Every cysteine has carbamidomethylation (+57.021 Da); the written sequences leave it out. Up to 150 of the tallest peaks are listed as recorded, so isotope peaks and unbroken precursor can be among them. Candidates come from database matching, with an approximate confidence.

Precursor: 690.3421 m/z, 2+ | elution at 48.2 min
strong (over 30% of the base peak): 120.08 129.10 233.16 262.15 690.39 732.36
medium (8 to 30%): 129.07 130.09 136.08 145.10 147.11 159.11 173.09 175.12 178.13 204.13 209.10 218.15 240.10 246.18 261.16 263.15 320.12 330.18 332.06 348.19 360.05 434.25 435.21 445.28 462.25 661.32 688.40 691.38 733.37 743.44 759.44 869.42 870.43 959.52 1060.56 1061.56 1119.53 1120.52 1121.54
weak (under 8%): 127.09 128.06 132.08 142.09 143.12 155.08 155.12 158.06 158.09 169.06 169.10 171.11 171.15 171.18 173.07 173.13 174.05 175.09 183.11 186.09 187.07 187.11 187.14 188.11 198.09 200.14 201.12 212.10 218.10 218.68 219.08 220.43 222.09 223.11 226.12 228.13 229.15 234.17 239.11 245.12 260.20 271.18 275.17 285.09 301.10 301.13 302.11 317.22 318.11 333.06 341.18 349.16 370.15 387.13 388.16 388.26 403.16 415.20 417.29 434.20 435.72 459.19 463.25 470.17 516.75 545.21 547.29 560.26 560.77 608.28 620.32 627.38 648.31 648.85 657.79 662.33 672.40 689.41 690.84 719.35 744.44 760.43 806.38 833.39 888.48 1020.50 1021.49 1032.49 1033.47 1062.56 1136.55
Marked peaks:
175.12: y1 +R
262.15: y2 +S
434.20: y4 +GD
547.29: y5 +I
661.32: y6 +N
732.36: y7 +A
869.42: y8 +H
435.21: y8^2
1032.49: y9 +Y
516.75: y9^2
1119.53: y10 +S
560.26: y10^2
261.16: b2 +LF
348.19: b3 +S
648.31: b5 +YH
719.35: b6 +A
833.39: b7 +N
158.09: y1-NH3
245.12: y2-NH3
330.18: b3-H2O
233.16: a2
620.32: a5
370.15: internal SYH-H2O
388.16: internal SYH
120.08: immonium F
136.08: immonium Y
234.17: a2 M+1
263.15: y2 M+1
435.72: y8^2 M+1
560.77: y10^2 M+1
662.33: y6 M+1
733.37: y7 M+1
870.43: y8 M+1
1120.52: y10 M+1
ID: LFSYHANIGDSR
Reliability: very high, 99%
Modified residues: none; Formula: C61H90N18O19; Calculated monoisotopic mass: 1378.6630 Da; Precursor mass error: +4.8 ppm; Backbone bonds with an ion: 9 of 11

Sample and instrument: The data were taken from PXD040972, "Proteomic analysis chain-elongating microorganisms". The sample: organism: Clostridium kluyveri-dominated enrichment culture; material: cell pellet; medium: mineral medium. Digestion: trypsin. Mass spectrometer Q Exactive, fragmentation HCD.